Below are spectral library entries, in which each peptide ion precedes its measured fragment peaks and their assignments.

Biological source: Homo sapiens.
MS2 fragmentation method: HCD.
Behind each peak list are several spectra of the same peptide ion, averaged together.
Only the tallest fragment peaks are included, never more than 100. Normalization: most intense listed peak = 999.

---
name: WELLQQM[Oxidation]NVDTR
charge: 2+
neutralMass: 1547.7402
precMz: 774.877
m_z: [120.080, 129.065, 129.102, 130.065, 131.117, 132.080, 136.075, 158.092, 159.091, 170.060, 175.119, 187.086, 198.127, 199.180, 212.102, 215.138, 216.102, 225.102, 225.122, 227.174, 232.140, 240.097, 242.149, 243.111, 243.133, 253.096, 257.124, 259.139, 270.123, 271.107, 276.166, 288.134, 299.102, 316.129, 355.233, 366.181, 384.191, 391.193, 394.176, 412.186, 429.212, 444.189, 490.262, 495.226, 497.275, 525.271, 542.298, 587.279, 600.244, 604.305, 687.341, 730.348, 751.339, 797.389, 798.376, 815.398, 842.487, 861.388, 862.375, 879.397, 925.447, 926.433, 943.457, 989.447, 990.433, 1007.455, 1056.541, 1120.540, 1169.625, 1228.631, 1233.624, 1280.657, 1281.655, 1298.669]
intensity: [25, 11, 19, 182, 12, 48, 34, 19, 376, 198, 129, 19, 58, 96, 31, 29, 291, 99, 23, 44, 21, 46, 58, 34, 45, 68, 26, 38, 41, 71, 999, 220, 194, 917, 21, 17, 65, 136, 14, 64, 270, 16, 40, 41, 12, 13, 19, 12, 11, 111, 125, 12, 103, 30, 80, 231, 22, 11, 41, 149, 48, 145, 326, 15, 71, 170, 268, 108, 212, 37, 68, 11, 13, 61]
ann: [null, null, null, null, null, null, null, "y1-NH3", "imm. W", null, "y1", null, null, "int LL-CO", null, "int EL-CO", null, null, "int EL-H2O", "int LL", null, null, "int LQ", null, "int EL", null, "int QQ", "y2-NH3", null, null, "y2", "a2", null, "b2", "int LLQ", null, null, "y3", null, null, "b3", null, "y4", "y8-H2O^2", null, null, "b4", "y5-NH3", null, "y5", "y6-CH4SO", null, "y6", null, null, "y7-CH4SO", null, "y7-H2O", "y7-NH3", "y7", null, null, "y8-CH4SO", "y8-H2O", "y8-NH3", "y8", "y9-CH4SO", "y9", "y10-CH4SO", null, "y10", null, null, "y11-CH4SO"]
ID confidence: 99%

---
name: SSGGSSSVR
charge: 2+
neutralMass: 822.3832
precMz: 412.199
m_z: [129.066, 129.102, 130.086, 145.061, 147.076, 147.112, 157.061, 158.092, 169.061, 175.071, 175.119, 184.072, 202.082, 214.082, 250.135, 257.161, 271.104, 274.187, 287.651, 316.162, 358.670, 361.220, 448.252, 535.284, 574.296, 592.305, 631.317, 632.306, 649.326, 718.350, 736.359, 746.345]
intensity: [232, 30, 18, 78, 466, 23, 130, 19, 16, 234, 146, 19, 34, 87, 35, 20, 20, 23, 29, 27, 11, 81, 176, 158, 15, 286, 65, 39, 999, 36, 93, 32]
ann: [null, null, null, "int SG", "a2", null, "b2-H2O", "y1-NH3", null, "b2", "y1", "int SGG-H2O", "int SGG", "b3-H2O", null, "y2-NH3", "b4-H2O", "y2", "y6-H2O^2", "y7-H2O^2", null, "y3", "y4", "y5", "y6-H2O", "y6", "y7-H2O", "y7-NH3", "y7", "y8-H2O", "y8", null]
ID confidence: 99%